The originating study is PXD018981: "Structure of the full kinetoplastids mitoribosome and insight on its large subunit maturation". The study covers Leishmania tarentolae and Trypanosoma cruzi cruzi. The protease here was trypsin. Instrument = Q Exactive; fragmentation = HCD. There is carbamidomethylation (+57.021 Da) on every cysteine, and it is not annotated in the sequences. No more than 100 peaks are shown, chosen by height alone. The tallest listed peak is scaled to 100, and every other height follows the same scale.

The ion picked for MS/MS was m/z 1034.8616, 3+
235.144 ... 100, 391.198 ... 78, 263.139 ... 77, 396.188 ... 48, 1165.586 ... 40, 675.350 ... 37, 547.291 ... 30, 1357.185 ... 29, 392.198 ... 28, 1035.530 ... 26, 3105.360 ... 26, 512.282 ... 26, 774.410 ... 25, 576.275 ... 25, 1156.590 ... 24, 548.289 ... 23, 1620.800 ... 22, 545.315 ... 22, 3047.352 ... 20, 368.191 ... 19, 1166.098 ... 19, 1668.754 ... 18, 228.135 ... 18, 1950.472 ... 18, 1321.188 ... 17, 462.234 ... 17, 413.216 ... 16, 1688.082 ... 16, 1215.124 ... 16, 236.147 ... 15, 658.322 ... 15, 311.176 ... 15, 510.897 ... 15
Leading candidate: YVQAGGVVPEEEAAKAGVSISSIEADDRVR (60%); anything else (40%)
Precursor neutral mass: 3101.563 Da
Identified fragments:
228.135: internal VQ
235.144: a2
236.147: a2 isotope
263.139: b2
391.198: b3
392.198: b3 isotope
462.234: b4
545.315: y4
576.275: b6
658.322: b7-NH3
675.350: b7
774.410: b8
1321.188: y26^2